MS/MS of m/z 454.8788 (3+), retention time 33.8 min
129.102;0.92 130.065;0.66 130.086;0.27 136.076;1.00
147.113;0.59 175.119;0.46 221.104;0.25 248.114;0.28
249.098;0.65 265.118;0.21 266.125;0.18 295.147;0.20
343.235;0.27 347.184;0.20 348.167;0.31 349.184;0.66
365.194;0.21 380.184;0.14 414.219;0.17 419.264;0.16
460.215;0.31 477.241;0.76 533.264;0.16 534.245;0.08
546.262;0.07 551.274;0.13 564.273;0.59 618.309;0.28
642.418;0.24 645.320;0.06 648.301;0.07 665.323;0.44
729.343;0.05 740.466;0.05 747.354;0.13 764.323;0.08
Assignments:
175.12 → y1
349.18 → y3
477.24 → y4
564.27 → y5
665.32 → y6
266.13 → b2
365.19 → b3
551.27 → b4
460.22 → y4-NH3
546.26 → y5-H2O
648.30 → y6-NH3
248.11 → b2-H2O
249.10 → b2-NH3
347.18 → b3-H2O
348.17 → b3-NH3
533.26 → b4-H2O
534.25 → b4-NH3
Candidate: QHVWM[+15.9949]TSQSSR
Est. probability: 99%
Modified residues: oxidation on M5 | Error: -0.0 ppm | Explained intensity: 49% | Backbone bonds with an ion: 8 of 10 | From protein: CST complex subunit CTC1 (CTC1, Q2NKJ3) | Order taken from the database: Q1-H2

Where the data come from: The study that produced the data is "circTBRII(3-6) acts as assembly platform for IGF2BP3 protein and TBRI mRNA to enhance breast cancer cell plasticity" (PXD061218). The specimen is from Homo sapiens. Recorded for this sample: strain: MDA-MB-231; material: cell lysate; extract: RNA pull-down with biotinylated antisense probe, on-bead tryptic digest. Proteins were subjected to digestion with trypsin. Instrument and fragmentation method: Orbitrap Exploris 480, HCD.